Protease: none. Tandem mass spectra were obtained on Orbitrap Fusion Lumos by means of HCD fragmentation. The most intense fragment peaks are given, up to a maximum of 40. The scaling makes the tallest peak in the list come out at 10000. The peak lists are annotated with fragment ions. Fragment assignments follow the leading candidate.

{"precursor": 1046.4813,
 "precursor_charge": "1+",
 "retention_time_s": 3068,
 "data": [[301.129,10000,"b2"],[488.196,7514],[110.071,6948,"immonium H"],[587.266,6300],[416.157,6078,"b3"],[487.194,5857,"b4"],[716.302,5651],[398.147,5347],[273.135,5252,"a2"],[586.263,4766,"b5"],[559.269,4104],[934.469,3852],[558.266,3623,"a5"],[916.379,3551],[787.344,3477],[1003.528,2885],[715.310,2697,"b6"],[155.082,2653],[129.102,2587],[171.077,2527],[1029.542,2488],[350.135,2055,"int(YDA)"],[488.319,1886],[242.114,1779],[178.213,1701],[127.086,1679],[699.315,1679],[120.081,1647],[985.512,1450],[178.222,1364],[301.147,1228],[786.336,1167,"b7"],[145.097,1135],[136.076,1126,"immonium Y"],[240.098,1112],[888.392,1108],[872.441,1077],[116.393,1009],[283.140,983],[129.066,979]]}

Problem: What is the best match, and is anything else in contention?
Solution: HYDAVEAEL, near certain